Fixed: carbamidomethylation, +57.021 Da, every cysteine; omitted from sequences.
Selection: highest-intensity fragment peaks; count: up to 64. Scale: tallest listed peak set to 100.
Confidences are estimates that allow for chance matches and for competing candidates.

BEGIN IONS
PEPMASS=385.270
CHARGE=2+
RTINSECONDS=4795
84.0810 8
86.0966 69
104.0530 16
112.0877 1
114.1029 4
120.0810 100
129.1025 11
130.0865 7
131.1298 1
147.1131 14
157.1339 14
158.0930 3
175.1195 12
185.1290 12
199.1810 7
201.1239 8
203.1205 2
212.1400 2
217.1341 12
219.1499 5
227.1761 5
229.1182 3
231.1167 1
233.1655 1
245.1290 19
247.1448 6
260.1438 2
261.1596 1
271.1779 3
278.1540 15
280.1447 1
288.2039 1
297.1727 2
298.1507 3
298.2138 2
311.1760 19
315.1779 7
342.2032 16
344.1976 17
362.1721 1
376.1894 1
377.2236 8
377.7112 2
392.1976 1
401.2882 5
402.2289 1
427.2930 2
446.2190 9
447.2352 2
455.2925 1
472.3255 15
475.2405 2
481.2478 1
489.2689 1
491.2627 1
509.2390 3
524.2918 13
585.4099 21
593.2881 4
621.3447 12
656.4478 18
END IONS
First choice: LALALIR (medium, 65%) or LALALLR (very low, 30%) or IAIALIR (very low, 5%)
The I/L forms fit the peaks equally well.
Neutral mass: 768.525 Da
Fragment ions (top candidate): 86.0966 -> imm. L/I | 585.4099 -> y5 | 656.4478 -> y6 | 472.3255 -> y4 | 157.1339 -> a2 | 185.1290 -> b2 | 175.1195 -> y1 | 401.2882 -> y3 | 271.1779 -> y2-NH3 | 158.0930 -> y1-NH3 | 298.2138 -> b3 | 112.0877 -> imm. R-NH3 | 288.2039 -> y2

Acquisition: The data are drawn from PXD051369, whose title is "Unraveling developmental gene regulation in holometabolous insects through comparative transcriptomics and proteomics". The sample was sourced from Bombyx mori. Proteins were cut into peptides with trypsin. Spectra were acquired by HCD fragmentation; the instrument was Orbitrap Exploris 480.